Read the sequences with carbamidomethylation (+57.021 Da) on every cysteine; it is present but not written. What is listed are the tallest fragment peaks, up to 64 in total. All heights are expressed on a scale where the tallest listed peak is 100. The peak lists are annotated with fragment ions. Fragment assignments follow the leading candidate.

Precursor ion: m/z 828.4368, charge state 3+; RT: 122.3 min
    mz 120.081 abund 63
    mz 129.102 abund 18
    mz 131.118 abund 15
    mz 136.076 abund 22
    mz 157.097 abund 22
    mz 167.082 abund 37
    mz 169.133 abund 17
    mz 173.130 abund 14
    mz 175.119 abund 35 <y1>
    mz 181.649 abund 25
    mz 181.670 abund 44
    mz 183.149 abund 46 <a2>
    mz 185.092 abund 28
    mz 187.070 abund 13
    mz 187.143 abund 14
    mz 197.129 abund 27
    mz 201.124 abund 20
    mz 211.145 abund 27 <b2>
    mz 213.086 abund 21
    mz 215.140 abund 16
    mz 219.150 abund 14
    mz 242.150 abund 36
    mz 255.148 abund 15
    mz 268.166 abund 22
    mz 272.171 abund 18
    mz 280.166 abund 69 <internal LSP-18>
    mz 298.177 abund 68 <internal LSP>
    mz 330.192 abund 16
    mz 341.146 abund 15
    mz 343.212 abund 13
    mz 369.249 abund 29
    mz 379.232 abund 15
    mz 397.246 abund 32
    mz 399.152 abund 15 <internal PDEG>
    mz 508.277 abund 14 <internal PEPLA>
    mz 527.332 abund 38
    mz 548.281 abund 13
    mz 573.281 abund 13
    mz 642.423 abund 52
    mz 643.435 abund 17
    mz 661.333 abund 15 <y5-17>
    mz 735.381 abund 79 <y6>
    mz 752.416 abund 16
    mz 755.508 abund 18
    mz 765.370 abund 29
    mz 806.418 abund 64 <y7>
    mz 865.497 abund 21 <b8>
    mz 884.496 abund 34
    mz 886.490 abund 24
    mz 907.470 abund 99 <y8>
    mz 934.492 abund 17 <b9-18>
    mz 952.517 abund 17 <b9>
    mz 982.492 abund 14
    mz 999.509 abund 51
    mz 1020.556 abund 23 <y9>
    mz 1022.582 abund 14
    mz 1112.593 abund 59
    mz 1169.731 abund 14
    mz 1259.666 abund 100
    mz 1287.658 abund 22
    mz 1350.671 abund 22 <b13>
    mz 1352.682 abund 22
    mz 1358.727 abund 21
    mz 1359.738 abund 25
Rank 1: LPEPLAMLSPDEGLLTAGW[Dioxidation]ATLR (0.35)
Precursor neutral mass: 2482.289 Da

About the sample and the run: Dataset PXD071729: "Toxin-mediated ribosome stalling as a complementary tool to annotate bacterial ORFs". Species: Mycobacterium tuberculosis H37Rv. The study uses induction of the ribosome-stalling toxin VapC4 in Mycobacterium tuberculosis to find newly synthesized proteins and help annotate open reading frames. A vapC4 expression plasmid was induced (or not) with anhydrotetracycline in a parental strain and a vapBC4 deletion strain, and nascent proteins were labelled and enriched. Digestion enzyme: trypsin. The instrument in this experiment was Orbitrap Eclipse.